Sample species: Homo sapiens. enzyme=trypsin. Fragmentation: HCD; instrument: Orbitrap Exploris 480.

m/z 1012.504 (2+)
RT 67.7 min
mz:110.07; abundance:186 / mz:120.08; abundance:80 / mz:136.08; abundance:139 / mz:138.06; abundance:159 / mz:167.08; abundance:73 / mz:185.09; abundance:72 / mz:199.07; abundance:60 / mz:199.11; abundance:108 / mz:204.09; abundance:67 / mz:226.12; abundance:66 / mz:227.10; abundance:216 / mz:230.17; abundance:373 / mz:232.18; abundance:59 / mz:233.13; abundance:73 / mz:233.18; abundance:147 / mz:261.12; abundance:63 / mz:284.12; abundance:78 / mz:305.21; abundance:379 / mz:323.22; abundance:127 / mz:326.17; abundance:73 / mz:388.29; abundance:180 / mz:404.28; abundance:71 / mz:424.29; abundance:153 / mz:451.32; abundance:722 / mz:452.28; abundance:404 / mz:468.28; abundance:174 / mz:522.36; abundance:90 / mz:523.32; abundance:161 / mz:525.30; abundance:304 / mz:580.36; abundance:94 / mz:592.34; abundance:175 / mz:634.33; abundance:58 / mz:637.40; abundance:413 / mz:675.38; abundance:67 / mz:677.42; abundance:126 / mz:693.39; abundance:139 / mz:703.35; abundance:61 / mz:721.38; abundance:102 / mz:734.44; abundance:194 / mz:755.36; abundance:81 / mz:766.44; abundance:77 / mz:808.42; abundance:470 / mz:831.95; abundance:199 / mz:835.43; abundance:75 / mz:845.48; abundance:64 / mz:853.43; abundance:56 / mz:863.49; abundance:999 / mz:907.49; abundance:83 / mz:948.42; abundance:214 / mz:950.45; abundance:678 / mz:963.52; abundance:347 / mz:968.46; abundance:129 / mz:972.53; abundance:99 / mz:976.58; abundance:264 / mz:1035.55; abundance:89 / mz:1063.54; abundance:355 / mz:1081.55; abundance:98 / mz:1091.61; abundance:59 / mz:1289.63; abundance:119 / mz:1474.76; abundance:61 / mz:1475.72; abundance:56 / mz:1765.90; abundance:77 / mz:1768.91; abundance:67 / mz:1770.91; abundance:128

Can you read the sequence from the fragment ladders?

The precursor, m/z 1012.504 with charge state 2+, has neutral mass 2022.993 Da.

y ions read from the C-terminal end; the starting point is water plus a proton (19.018):
y1 451.32: +432.30 = K(+304.21)
y2 637.40: +186.08 = W
y3 766.44: +129.04 = E
y4 863.49: +97.05 = P
y5 976.58: +113.09 = L/I
y6 1091.61: +115.03 = D
Step from the final y ion to the whole peptide (MH+): 932.39 = unidentified residues

The b ladder begins at 1.007 (a proton) and is read from the N-terminus:
b1 452.28: +451.27 = F with the terminal +304.21
b2 523.32: +71.04 = A

The complement of y 1091.61 lies 410.08 from b 523.32: unidentified residues

So far the sequence reads [TMTpro]-FA[gap 410.08]DLPEWK[TMTpro], with masses in place of the unread parts. Mass does not tell L from I, so L stands for either.

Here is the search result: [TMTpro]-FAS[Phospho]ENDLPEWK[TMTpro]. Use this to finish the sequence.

410.08 Da is S[Phospho]EN, whose residues add up to 410.084.
The whole peptide comes to 2022.995 Da, against 2022.993 measured.

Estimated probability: 0.99
Labelled peaks:
ion	m/z
imm. F	120.08
PE-28 internal	199.11
PE internal	227.10
tag ion	305.21
DLP internal	326.17
a_1	424.29
y_1	451.32
b_1	452.28
b_2	523.32
b_3-98	592.34
y_2	637.40
b_4-98	721.38
y_3	766.44
b_5-98	835.43
y_4-18	845.48
y_4	863.49
b_6-98	950.45
p-98^2	963.52
y_5	976.58
b_7-98	1063.54
y_6	1091.61
b_9-98	1289.63
y_10-98	1474.76
b_10-98	1475.72